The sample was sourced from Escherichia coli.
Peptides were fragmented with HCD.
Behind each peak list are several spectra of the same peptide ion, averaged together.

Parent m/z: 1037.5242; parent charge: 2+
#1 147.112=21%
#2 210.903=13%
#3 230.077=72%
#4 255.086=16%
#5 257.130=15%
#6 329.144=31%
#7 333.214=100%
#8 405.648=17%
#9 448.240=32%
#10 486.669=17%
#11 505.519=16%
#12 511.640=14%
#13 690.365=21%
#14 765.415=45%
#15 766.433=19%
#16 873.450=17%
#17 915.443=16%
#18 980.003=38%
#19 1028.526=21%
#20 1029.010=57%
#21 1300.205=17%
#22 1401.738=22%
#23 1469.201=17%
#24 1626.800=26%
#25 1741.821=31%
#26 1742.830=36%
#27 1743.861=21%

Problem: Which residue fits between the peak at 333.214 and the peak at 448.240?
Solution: The gap comes to 115.026. The residue that fits is aspartate (D), residue mass 115.027.

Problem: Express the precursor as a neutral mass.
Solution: Evaluating 2 × (m/z − 1.00728) gives 2073.034 Da.

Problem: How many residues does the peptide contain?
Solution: 18 amino acid residues.

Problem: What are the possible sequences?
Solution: DNVTDKNELRQALEDSVK
Est. probability: 0.99
Other candidates: none close

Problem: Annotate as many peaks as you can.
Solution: 147.112 = y1, 333.214 = y3, 448.240 = y4, 690.365 = y6, 1401.738 = y12, 765.415 = y13++, 873.450 = y15++, 980.003 = y17++, 230.077 = b2, 329.144 = b3, 1626.800 = b14, 1741.821 = b15, 1028.526 = precursor-H2O++, 1029.010 = precursor-NH3++, 1742.830 = b15 13C, 1743.861 = b15 13C2